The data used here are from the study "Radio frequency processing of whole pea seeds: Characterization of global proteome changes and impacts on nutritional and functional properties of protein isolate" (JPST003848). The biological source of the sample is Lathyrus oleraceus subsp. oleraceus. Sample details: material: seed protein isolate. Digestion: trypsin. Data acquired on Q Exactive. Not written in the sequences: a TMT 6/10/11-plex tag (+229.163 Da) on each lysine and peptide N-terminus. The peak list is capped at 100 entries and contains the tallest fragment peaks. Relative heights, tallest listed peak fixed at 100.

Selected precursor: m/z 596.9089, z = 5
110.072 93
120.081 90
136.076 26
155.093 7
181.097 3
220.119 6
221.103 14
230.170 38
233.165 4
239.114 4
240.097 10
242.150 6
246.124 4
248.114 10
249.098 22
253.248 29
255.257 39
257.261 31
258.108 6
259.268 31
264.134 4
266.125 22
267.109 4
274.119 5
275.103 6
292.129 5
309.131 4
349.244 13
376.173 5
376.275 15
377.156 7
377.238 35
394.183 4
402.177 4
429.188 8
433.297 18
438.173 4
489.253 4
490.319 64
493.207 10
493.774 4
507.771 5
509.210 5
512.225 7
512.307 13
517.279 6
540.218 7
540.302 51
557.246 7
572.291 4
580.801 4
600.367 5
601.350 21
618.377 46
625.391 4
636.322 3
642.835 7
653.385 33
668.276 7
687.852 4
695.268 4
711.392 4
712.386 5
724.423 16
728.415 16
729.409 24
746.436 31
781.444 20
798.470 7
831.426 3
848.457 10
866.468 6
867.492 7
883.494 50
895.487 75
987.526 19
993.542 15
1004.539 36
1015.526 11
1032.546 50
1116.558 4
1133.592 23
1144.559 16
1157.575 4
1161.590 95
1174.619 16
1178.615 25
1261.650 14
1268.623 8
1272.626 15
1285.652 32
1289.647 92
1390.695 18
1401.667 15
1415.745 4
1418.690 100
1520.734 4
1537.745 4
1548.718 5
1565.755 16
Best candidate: FYLAGNHEQEFLQYQHQQGGK
Probability: 99%
Next best: none in contention
Modifications: only the fixed ones | Elemental formula: C130[13C]8H200N34[15N]2O38 | Residues whose order the peaks leave open: L12-Q13, Y14-Q15
Identified fragments:
110.07 → immonium H
120.08 → immonium F
136.08 → immonium Y
230.17 → whole tag
239.11 → int HE-CO
240.10 → int EQ-H2O
242.15 → int LQ
249.10 → int HE-H2O
258.11 → int EQ
264.13 → int QY-CO
266.13 → int QH
267.11 → int HE
292.13 → int QY
309.13 → int GNH
349.24 → a1
376.28 → y1
377.24 → b1
394.18 → int QHQ
429.19 → int YQH
433.30 → y2
438.17 → int GNHE
490.32 → y3
507.77 → b7-H2O++
509.21 → int NHEQ
512.31 → a2
540.30 → b2
557.25 → int QYQH
572.29 → b8-H2O++
600.37 → y4-H2O
601.35 → y4-NH3
618.38 → y4
625.39 → a3
636.32 → b9-H2O++
653.39 → b3
724.42 → b4
729.41 → y5-NH3
746.44 → y5
781.44 → b5
866.47 → y6-NH3
867.49 → a6
883.49 → y6
895.49 → b6
1015.53 → b7-NH3
1032.55 → b7
1133.59 → a8
1144.56 → b8-NH3
1161.59 → b8
1174.62 → y8
1261.65 → a9
1272.63 → b9-NH3
1285.65 → y9-NH3
1289.65 → b9
1390.70 → a10
1401.67 → b10-NH3
1418.69 → b10
1565.76 → b11